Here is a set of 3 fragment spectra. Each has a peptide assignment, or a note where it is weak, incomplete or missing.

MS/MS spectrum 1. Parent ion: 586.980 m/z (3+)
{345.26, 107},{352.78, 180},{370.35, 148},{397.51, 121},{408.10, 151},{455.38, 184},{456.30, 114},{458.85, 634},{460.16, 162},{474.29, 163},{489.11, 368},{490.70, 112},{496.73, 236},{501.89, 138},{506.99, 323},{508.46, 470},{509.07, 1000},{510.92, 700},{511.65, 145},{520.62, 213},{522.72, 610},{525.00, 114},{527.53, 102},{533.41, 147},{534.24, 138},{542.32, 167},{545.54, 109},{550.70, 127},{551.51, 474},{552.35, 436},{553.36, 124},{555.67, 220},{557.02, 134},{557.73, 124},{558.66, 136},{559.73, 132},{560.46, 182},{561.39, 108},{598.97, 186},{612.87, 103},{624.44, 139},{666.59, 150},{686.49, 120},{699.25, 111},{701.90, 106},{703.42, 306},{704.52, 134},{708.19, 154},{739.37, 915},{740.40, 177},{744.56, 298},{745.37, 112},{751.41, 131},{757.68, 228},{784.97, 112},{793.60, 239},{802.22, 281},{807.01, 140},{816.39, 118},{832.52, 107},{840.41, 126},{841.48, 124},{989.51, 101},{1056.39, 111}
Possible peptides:
1. [+57.0215]-VDRPVDTSETKEVVK (likely)
Matched peaks: 345.26: y3; 474.29: y4; 703.42: y6; 832.52: y7; 460.16: y8^2+; 510.92: y9^2+; 666.59: y12^2+; 744.56: y13^2+; 802.22: y14^2+; 624.44: b5; 739.37: b6; 370.35: b6^2+; 840.41: b7; 1056.39: b9; 757.68: b13^2+; 807.01: b14^2+; 704.52: y6 isotope; 740.40: b6 isotope

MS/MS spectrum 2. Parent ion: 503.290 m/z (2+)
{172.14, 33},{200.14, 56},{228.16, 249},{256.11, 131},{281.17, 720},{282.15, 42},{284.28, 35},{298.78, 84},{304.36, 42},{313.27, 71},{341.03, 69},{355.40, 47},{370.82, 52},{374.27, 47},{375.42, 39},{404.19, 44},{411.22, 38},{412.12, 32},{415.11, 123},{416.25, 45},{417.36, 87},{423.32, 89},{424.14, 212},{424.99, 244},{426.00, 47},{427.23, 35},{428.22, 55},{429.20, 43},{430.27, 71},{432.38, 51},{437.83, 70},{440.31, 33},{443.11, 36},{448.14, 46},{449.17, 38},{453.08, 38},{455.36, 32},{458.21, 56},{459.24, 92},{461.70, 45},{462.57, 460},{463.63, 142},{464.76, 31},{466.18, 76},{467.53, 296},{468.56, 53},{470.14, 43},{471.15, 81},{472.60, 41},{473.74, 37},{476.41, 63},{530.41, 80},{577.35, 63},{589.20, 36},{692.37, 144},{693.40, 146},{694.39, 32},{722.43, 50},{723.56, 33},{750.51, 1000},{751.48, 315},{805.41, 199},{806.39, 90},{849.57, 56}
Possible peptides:
1. [+57.0215]-VVGYIIER (likely)
Matched peaks: 304.36: y2; 417.36: y3; 530.41: y4; 693.40: y5; 750.51: y6; 849.57: y7; 256.11: b2; 313.27: b3; 476.41: b4; 228.16: a2; 694.39: y5 isotope; 751.48: y6 isotope

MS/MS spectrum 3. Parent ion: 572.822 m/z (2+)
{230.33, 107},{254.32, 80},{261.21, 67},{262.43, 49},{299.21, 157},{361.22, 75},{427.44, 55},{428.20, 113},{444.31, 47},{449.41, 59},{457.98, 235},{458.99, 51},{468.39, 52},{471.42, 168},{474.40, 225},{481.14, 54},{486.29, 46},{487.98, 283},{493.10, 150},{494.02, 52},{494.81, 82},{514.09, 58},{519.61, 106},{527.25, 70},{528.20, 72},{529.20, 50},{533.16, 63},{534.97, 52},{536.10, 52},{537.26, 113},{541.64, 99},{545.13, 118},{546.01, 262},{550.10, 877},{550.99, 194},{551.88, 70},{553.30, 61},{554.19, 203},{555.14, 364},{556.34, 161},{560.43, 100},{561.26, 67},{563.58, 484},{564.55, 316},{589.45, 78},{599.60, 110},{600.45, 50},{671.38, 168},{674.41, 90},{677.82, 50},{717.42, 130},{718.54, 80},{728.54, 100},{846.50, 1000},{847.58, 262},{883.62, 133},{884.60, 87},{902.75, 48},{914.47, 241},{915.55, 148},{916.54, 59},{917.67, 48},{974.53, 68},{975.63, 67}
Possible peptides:
1. [+57.0215]-IKEQDLVSR (likely)
Matched peaks: 361.22: y3; 474.40: y4; 589.45: y5; 717.42: y6; 846.50: y7; 974.53: y8; 487.98: y8^2+; 299.21: b2; 428.20: b3; 671.38: b5; 883.62: b7; 563.58: precursor-H2O^2+; 847.58: y7 isotope; 884.60: b7 isotope

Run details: The sample material stems from Mus musculus. The study maps proteins that bind the cardiac ryanodine receptor RyR2 in mouse ventricles and asks how phosphorylation at serine 2814 changes these interactions. Wild-type ventricular lysates were pulled down with anti-RyR2 antibody, IgG isotype control or beads only. Parallel anti-RyR2 pull-downs were done from wild-type, S2814A (non-phosphorylatable) and S2814D (phosphomimetic) knock-in mice. Recorded for this sample: material: heart ventricle lysate; treatment: anti-RyR2 antibody. The peptides come from proteins digested with trypsin. Setup: LTQ Orbitrap Discovery, CID. Low-resolution MS/MS; allow 0.5 m/z on fragment masses.